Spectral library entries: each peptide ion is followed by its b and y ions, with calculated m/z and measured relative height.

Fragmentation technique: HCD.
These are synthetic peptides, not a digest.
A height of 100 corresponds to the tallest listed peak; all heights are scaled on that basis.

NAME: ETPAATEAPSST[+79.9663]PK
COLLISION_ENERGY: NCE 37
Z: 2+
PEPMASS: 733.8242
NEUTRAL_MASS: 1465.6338
147.113 30.0 <y1>
231.098 18.0 <b2>
244.166 54.0 <y2>
470.225 21.0 <b5>
512.212 7.0 <y4>
599.244 14.0 <y5>
618.779 12.0 <y12^2>
696.296 100.0 <y6>
767.333 40.0 <y7>
896.376 23.0 <y8>
997.424 55.0 <y9>
1068.461 46.0 <y10>
1139.498 24.0 <y11>
1236.551 7.0 <y12>

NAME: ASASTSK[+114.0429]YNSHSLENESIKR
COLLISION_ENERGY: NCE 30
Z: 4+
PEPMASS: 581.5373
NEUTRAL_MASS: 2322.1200
159.076 62.0 <b2>
175.119 15.0 <y1>
230.114 2.0 <b3>
252.169 10.0 <y4^2>
303.214 6.0 <y2>
317.146 6.0 <b4>
373.711 10.0 <y6^2>
404.883 4.0 <y10^3>
416.298 7.0 <y3>
433.893 4.0 <y11^3>
438.233 4.0 <y7^2>
471.908 5.0 <y12^3>
494.775 4.0 <y8^2>
503.330 19.0 <y4>
526.262 14.0 <y13^3>
538.291 23.0 <y9^2>
606.820 17.0 <y10^2>
606.975 26.0 <y14^3>
635.985 88.0 <y15^3>
650.336 12.0 <y11^2>
669.668 85.0 <y16^3>
698.679 100.0 <y17^3>
707.358 27.0 <y12^2>
717.010 10.0 <b19^3>
722.358 47.0 <y18^3>
746.416 15.0 <y6>
751.368 17.0 <y19^3>
788.889 61.0 <y13^2>
875.458 18.0 <y7>
909.958 24.0 <y14^2>
953.474 40.0 <y15^2>
988.542 10.0 <y8>
1003.998 11.0 <y16^2>
1047.514 7.0 <y17^2>
1075.574 10.0 <y9>

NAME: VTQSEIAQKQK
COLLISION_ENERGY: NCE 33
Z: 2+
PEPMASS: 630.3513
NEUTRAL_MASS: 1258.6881
147.113 10.0 <y1>
201.123 20.0 <b2>
275.171 9.0 <y2>
403.266 21.0 <y3>
466.264 5.0 <y8^2>
530.293 28.0 <y9^2>
531.325 13.0 <y4>
580.817 55.0 <y10^2>
602.362 46.0 <y5>
658.341 4.0 <b6>
715.446 33.0 <y6>
844.489 25.0 <y7>
931.521 100.0 <y8>
1059.579 30.0 <y9>
1113.590 4.0 <b10>
1160.627 10.0 <y10>